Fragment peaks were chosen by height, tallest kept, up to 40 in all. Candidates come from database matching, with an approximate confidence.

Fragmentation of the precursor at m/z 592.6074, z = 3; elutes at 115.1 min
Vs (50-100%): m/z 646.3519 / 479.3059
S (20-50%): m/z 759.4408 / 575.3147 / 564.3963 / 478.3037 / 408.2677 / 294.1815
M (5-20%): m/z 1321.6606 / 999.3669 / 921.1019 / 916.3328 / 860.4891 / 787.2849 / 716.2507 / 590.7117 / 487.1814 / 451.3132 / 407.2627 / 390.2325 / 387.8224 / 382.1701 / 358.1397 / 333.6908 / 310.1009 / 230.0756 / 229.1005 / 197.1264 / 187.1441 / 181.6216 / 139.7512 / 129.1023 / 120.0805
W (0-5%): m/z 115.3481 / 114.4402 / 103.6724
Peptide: NDPMEEAETIANASGVK
Estimated confidence: 99%
PTMs: none
Molecular formula: C72H118N20O30S
Theoretical neutral mass: 1774.8043 Da
Precursor mass error: -2.2 ppm
Matched intensity: 40%
Bond coverage: 8 of 16
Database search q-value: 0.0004
Specificity: one end was not made by the enzyme
Order taken from the database: N1-D2, P3-E6, N12-A13, S14-K17
Peak annotations: y7 at 646.35; y6 at 575.31; y8 at 759.44; b7 at 787.28; int PME at 358.14; b6 at 716.25; b8 at 916.33; y4 at 390.23; int PMEE at 487.18; y9 at 860.49; b2 at 230.08; b3-NH3 at 310.10; b9-H2O at 999.37; y1-H2O at 129.10

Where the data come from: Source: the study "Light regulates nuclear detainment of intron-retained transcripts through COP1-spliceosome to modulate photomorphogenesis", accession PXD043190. Sample species: Arabidopsis thaliana. Sample conditions: genotype: DCS2 overexpression (YFP tag); treatment: immunoprecipitation bait DCS2 (YFP tag). Digest: trypsin. Peptides were fragmented with HCD and the spectra were recorded on Orbitrap Fusion.